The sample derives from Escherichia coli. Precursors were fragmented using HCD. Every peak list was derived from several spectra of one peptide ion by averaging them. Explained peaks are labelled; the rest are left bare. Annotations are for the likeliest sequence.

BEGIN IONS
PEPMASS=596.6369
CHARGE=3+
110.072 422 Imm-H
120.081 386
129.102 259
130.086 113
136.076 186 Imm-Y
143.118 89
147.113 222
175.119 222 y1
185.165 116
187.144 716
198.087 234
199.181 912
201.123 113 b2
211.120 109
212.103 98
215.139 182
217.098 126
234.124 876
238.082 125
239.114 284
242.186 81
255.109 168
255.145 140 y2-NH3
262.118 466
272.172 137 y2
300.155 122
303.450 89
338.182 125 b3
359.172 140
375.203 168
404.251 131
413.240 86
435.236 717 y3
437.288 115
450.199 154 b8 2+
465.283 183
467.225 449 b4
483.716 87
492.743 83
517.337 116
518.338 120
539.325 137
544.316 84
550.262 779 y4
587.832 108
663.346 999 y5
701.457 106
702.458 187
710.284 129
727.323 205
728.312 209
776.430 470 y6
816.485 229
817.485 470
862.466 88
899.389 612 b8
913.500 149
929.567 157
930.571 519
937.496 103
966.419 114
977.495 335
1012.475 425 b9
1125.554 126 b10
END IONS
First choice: SLHEPYGDILLDYPR, confident, 99%
Matched intensity: 37%
Bonds covered: 10 of 14
Residues the ladder does not order: S1-L2, P5-D8